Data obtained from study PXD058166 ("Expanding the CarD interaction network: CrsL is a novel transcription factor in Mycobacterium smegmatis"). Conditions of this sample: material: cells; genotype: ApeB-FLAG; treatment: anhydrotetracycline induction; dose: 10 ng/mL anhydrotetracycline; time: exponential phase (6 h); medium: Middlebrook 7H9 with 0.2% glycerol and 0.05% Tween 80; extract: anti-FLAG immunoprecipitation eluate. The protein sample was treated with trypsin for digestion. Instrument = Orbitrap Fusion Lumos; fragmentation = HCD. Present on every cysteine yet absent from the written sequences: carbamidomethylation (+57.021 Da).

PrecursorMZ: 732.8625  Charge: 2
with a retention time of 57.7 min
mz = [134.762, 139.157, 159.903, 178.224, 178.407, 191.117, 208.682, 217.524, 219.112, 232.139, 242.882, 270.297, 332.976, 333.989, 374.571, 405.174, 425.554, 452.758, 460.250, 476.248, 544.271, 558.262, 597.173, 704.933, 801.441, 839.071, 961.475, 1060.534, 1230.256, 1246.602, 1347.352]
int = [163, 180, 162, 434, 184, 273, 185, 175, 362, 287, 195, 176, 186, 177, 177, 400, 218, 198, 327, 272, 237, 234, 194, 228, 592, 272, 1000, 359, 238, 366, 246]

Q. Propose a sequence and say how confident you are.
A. FAADVCLDLLDGR (99%)

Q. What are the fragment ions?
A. {"y8": 961.475, "y7": 801.441, "b4": 405.174, "y11": 1246.602, "b2": 219.112, "y9": 1060.534, "y4": 460.250, "y2": 232.139, "a2": 191.117}

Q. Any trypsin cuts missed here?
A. None were missed.